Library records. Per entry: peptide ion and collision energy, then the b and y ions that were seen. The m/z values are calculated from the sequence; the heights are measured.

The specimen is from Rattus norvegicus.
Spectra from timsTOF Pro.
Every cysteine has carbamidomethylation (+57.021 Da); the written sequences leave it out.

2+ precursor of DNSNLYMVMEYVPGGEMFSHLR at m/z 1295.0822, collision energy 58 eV
  425.26 : 56 y3
  512.29 : 49 y4
  544.24 : 100 b5
  659.36 : 32 y5
  707.30 : 61 b6
  838.34 : 66 b7
  937.41 : 22 b8
  1068.45 : 50 b9
  1130.54 : 74 y10
  1197.49 : 24 b10
  1229.61 : 8 y11
  1360.55 : 32 b11
  1392.67 : 8 y12
  1521.72 : 54 y13

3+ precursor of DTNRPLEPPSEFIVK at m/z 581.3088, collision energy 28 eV
  413.71 : 11 b7^2+
  458.76 : 58 y8^2+
  462.23 : 45 b8^2+
  487.23 : 56 b4
  628.35 : 30 y11^2+
  635.38 : 26 y5
  697.36 : 38 b6
  706.40 : 38 y12^2+
  722.41 : 24 y6
  763.42 : 47 y13^2+
  798.41 : 29 b14^2+
  819.46 : 29 y7
  826.41 : 100 b7
  916.51 : 54 y8

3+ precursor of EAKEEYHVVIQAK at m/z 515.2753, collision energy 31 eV
  218.15 : 79 y2
  329.18 : 100 b3
  329.22 : 56 y6^2+
  459.29 : 37 y4
  479.28 : 87 y8^2+
  493.73 : 65 b8^2+
  543.80 : 54 y9^2+
  558.36 : 9 y5
  587.27 : 17 b5
  599.81 : 73 b10^2+
  608.32 : 85 y10^2+
  657.43 : 43 y6
  663.84 : 57 b11^2+
  672.37 : 55 y11^2+
  750.33 : 9 b6
  794.49 : 89 y7
  887.39 : 40 b7
  1198.61 : 23 b10

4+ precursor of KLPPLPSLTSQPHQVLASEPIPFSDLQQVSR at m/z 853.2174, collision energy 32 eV
  262.15 : 28 y2
  361.22 : 24 y3
  466.74 : 23 y8^2+
  489.28 : 25 y4
  588.80 : 100 y10^2+
  617.34 : 23 y5
  645.35 : 31 y11^2+
  693.87 : 27 y12^2+
  730.42 : 25 y6
  869.01 : 54 b16^2+
  904.53 : 32 b17^2+
  932.48 : 3 y8
  948.04 : 17 b18^2+
  1012.56 : 28 b19^2+
  1079.55 : 11 y9
  1117.63 : 38 b21^2+
  1176.60 : 28 y10
  1340.72 : 13 b25^2+
  1386.74 : 7 y12
  1397.26 : 21 b26^2+